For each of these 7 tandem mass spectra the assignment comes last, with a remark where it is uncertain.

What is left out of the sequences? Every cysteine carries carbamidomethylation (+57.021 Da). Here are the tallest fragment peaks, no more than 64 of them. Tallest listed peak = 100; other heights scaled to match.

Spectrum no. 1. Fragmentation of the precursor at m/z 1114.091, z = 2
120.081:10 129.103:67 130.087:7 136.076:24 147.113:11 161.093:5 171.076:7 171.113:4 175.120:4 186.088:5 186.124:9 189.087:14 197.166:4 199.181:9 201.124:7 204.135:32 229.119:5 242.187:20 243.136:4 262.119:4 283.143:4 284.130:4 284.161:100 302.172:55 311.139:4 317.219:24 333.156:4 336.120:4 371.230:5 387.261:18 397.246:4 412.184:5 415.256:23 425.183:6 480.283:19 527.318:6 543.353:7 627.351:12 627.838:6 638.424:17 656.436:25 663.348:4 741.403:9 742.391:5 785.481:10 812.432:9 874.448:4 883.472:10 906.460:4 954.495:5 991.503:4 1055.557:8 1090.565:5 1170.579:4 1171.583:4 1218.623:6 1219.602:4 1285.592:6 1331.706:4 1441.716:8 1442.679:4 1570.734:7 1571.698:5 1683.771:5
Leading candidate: TSLIKIEGVDDTAAANFYLGK at M+1
Estimated probability: 99%
PTMs: none
Taxon: Neurospora crassa
Annotation:
- y1, 147.113
- y2, 204.135
- y3, 317.219
- y4, 480.283
- y5, 627.351
- y6, 741.403
- y7, 812.432
- y8, 883.472
- y9, 954.495
- y10, 1055.557
- y11, 1170.579
- y12, 1285.592
- y14, 1441.716
- y15, 1570.734
- y17++, 906.460
- b2, 189.087
- b3, 302.172
- b4, 415.256
- b5, 543.353
- b6, 656.436
- b7, 785.481
- y1-H2O, 129.103
- y1-NH3, 130.087
- y2-H2O, 186.124
- b2-H2O, 171.076
- b3-H2O, 284.161
- b4-H2O, 397.246
- b6-H2O, 638.424
- b12-H2O++, 627.838
- b13-H2O++, 663.348
- a2, 161.093
- a4, 387.261
- int(LG), 171.113
- int(AN), 186.088
- int(SL), 201.124
- int(IK), 242.187
- int(IE), 243.136
- int(NF), 262.119
- int(FY-CO), 283.143
- int(FY), 311.139
- int(ANF), 333.156
- int(KIE), 371.230
- int(NFY), 425.183
- imm(F), 120.081
- imm(Y), 136.076
- y11 isotope, 1171.583

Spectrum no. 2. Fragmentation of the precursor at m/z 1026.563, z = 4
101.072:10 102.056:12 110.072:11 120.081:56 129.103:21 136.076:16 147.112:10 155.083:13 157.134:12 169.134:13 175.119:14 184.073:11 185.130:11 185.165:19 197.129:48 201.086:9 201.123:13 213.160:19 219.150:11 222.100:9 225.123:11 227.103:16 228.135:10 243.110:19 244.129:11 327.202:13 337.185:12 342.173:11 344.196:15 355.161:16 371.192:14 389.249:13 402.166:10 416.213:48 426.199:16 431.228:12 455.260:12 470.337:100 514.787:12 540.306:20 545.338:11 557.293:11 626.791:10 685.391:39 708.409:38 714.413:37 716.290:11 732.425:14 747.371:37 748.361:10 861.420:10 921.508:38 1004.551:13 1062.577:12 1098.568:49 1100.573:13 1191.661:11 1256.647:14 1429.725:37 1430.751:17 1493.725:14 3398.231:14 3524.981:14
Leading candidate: VLYAATLLAEPSLLEPVFLVEIQVPEQAM(+15.99)GGVYGVLTR at M+1
Estimated probability: 55%
Annotation:
- y1, 175.119
- y3, 389.249
- y5, 545.338
- y6, 708.409
- y9, 921.508
- y14, 1493.725
- y14++, 747.371
- b2, 213.160
- b7, 732.425
- y10-CH4SO, 1004.551
- b7-H2O, 714.413
- a2, 185.165
- int(AAT), 244.129
- int(PVF), 344.196
- int(PEQ), 355.161
- int(EIQ), 371.192
- int(PEQA), 426.199
- int(PVFLVE), 685.391
- imm(Q), 101.072
- imm(E), 102.056
- imm(F), 120.081
- imm(Y), 136.076

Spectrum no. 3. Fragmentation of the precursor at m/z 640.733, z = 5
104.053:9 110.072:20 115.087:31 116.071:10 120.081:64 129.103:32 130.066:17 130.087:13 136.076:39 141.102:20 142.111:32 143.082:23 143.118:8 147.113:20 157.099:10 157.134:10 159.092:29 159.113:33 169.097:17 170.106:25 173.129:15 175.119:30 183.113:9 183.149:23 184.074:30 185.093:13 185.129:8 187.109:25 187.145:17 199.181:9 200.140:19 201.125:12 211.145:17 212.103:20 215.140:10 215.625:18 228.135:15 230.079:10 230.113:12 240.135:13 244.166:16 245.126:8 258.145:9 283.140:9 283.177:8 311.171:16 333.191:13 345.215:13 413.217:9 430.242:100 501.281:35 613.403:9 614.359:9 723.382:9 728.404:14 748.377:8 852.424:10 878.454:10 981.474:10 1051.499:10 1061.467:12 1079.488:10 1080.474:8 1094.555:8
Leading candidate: AASVAPLLNFHGGGHLNHTLFWENLAPASR at M+2
Estimated probability: 60%
Close rivals: AASVAPLLNFHGGGHLN(+0.98)HTLFWENLAPASR at M+1 (confidence 15%); AASVAPLLN(+0.98)FHGGGHLNHTLFWENLAPASR at M+1 (confidence 15%)
Taxon: Neurospora crassa
Annotation under the best match:
- y1, 175.119
- y3, 333.191
- y4, 430.242
- y4++, 215.625
- y5, 501.281
- y6, 614.359
- y7, 728.404
- b2, 143.082
- b3, 230.113
- y2-NH3, 245.126
- y4-NH3, 413.217
- b3-H2O, 212.103
- b4-H2O, 311.171
- a2, 115.087
- int(APA), 240.135
- int(ASV), 258.145
- imm(H), 110.072
- imm(F), 120.081
- imm(W), 159.092

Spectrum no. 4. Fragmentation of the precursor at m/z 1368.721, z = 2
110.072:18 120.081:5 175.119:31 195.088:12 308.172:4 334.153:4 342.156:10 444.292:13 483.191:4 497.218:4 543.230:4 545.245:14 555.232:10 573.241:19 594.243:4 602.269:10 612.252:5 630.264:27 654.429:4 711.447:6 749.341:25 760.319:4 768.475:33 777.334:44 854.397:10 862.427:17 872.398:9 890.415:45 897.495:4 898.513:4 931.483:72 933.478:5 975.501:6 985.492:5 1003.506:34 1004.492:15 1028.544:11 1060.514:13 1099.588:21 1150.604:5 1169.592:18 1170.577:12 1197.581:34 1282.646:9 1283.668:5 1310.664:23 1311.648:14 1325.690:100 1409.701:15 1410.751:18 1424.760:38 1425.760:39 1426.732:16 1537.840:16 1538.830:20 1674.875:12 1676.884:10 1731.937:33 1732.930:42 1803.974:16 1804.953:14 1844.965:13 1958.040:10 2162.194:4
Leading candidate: FSGGSHGFLIGHIVPEAMEGGPIGLVR at M+2
Estimated probability: 99%
PTMs: none
Taxon: Neurospora crassa
Annotation:
- y1, 175.119
- y4, 444.292
- y6, 654.429
- y7, 711.447
- y8, 768.475
- y10, 1028.544
- y11, 1099.588
- y13, 1325.690
- y14, 1424.760
- y15, 1537.840
- y16, 1674.875
- y17, 1731.937
- y21, 2162.194
- b6, 573.241
- b7, 630.264
- b8, 777.334
- b9, 890.415
- b10, 1003.506
- b11, 1060.514
- b12, 1197.581
- b13, 1310.664
- b6-H2O, 555.232
- b7-H2O, 612.252
- b9-H2O, 872.398
- b10-H2O, 985.492
- a6, 545.245
- a7, 602.269
- a8, 749.341
- a10, 975.501
- a12, 1169.592
- int(HG), 195.088
- int(IGH), 308.172
- int(HGF), 342.156
- imm(H), 110.072
- imm(F), 120.081
- y14 isotope, 1425.760
- y17 isotope, 1732.930

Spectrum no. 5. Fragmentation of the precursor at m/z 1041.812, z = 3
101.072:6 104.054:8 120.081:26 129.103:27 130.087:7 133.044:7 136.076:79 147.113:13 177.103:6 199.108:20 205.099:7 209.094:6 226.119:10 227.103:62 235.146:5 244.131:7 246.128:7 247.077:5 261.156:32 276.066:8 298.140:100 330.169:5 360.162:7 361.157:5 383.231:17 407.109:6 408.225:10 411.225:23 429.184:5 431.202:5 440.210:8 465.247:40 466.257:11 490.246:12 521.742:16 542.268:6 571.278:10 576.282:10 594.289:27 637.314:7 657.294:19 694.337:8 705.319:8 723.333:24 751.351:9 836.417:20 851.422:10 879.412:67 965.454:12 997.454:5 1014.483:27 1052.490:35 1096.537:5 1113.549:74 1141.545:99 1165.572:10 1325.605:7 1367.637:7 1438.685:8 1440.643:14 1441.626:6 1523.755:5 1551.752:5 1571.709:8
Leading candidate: RFGEFGGQYVPEALMDCLSELEEGFNK at M+1
Estimated probability: 99%
PTMs: only the fixed ones
Taxon: Neurospora crassa
Annotation:
- y1, 147.113
- y2, 261.156
- y3, 408.225
- y4, 465.247
- y5, 594.289
- y6, 723.333
- y7, 836.417
- y8, 965.454
- y9, 1052.490
- y10, 1165.572
- y11, 1325.605
- y12, 1440.643
- b4, 490.246
- b5, 637.314
- b6, 694.337
- b7, 751.351
- b8, 879.412
- b8++, 440.210
- b9++, 521.742
- b10, 1141.545
- b10++, 571.278
- b12, 1367.637
- b13, 1438.685
- b14, 1551.752
- y1-H2O, 129.103
- y1-NH3, 130.087
- y2-NH3, 244.131
- y5-H2O, 576.282
- y6-H2O, 705.319
- b8-H2O++, 431.202
- a8, 851.422
- a10, 1113.549
- int(FG-CO), 177.103
- int(PE-CO), 199.108
- int(FG), 205.099
- int(PE-H2O), 209.094
- int(PE), 227.103
- int(MD), 247.077
- int(DC), 276.066
- int(PEA), 298.140
- int(LSE), 330.169
- int(LMD), 360.162
- int(CLS), 361.157
- int(MDC), 407.109
- int(PEAL), 411.225
- int(PEALM), 542.268
- int(PEALMD), 657.294
- imm(Q), 101.072
- imm(M), 104.054
- imm(F), 120.081
- imm(C(cam)), 133.044
- imm(Y), 136.076

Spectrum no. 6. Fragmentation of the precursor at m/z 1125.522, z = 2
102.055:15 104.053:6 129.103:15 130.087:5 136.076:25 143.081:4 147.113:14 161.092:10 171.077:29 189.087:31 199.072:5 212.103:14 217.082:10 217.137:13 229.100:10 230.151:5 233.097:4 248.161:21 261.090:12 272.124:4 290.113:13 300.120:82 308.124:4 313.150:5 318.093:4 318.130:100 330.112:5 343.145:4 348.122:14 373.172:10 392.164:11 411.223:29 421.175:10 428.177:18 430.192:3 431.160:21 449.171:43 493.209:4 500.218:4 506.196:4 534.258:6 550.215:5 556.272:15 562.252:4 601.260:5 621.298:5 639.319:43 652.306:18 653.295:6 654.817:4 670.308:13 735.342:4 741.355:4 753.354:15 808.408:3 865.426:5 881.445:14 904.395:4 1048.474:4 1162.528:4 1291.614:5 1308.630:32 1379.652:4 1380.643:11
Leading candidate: TSEMIGSYAPNTDKNPMYTK at M+2
Estimated probability: 99%
PTMs: none
Taxon: Neurospora crassa
Annotation:
- y1, 147.113
- y2, 248.161
- y3, 411.223
- y5, 639.319
- y6, 753.354
- y7, 881.445
- y11, 1308.630
- y11++, 654.817
- y12, 1379.652
- b2, 189.087
- b3, 318.130
- b4, 449.171
- b5, 562.252
- y1-H2O, 129.103
- y1-NH3, 130.087
- y2-H2O, 230.151
- y6-H2O, 735.342
- y11-NH3, 1291.614
- b2-H2O, 171.077
- b3-H2O, 300.120
- b4-H2O, 431.160
- b6-H2O, 601.260
- a2, 161.092
- a4, 421.175
- a5, 534.258
- int(SE-H2O), 199.072
- int(PN), 212.103
- int(SE), 217.082
- int(PM), 229.100
- int(EM-CO), 233.097
- int(EM), 261.090
- int(GSY-H2O), 290.113
- int(GSY), 308.124
- int(PNT), 313.150
- int(SEM-H2O), 330.112
- int(NPM), 343.145
- int(SEM), 348.122
- int(PMY), 392.164
- int(PNTD), 428.177
- int(PMYT), 493.209
- int(PNTDK), 556.272
- imm(E), 102.055
- imm(M), 104.053
- imm(Y), 136.076

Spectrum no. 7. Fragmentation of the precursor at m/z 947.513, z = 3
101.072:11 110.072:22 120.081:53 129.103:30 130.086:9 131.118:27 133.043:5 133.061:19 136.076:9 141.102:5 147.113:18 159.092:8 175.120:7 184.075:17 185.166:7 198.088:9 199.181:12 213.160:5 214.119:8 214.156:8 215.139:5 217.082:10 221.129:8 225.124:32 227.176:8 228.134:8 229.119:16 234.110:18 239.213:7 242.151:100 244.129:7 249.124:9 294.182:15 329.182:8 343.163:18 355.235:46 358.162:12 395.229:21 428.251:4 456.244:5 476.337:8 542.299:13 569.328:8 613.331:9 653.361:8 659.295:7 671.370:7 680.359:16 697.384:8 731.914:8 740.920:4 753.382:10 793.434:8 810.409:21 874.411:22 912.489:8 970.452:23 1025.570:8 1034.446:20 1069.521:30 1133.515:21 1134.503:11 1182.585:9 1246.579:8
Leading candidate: IQLIDNLLDKVNTLIVCGGM(+15.99)AFTFK at M+1
Estimated probability: 98%
PTMs: oxidation on M20
Taxon: Neurospora crassa
Annotation:
- y1, 147.113
- y2, 294.182
- y3, 395.229
- y4, 542.299
- y5, 613.331
- y8, 874.411
- y9, 1034.446
- y10, 1133.515
- b2, 242.151
- b3, 355.235
- b6, 697.384
- b13++, 740.920
- y1-H2O, 129.103
- y1-NH3, 130.086
- y9-CH4SO, 970.452
- y10-CH4SO, 1069.521
- b2-NH3, 225.124
- b6-NH3, 680.359
- b13-H2O++, 731.914
- a2, 214.156
- int(IV-CO), 185.166
- int(LI-CO), 199.181
- int(IV), 213.160
- int(VN), 214.119
- int(TL), 215.139
- int(FT-CO), 221.129
- int(LI), 227.176
- int(NL), 228.134
- int(ID), 229.119
- int(DK), 244.129
- int(FT), 249.124
- int(NTL), 329.182
- int(IDN), 343.163
- int(VNTL), 428.251
- int(LIDN), 456.244
- imm(Q), 101.072
- imm(F), 120.081
- imm(C(cam)), 133.043

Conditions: Sample organism: Neurospora crassa. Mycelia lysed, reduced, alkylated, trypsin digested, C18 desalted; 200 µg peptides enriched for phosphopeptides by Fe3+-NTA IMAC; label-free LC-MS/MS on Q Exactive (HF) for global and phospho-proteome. Conditions of this sample: strain: FGSC 2489; genotype: wild type; medium: Vogel's salts, pre-grown on 2% sucrose; treatment: cellobiose; dose: 0.5%; time: 2 minute. Digestion: trypsin.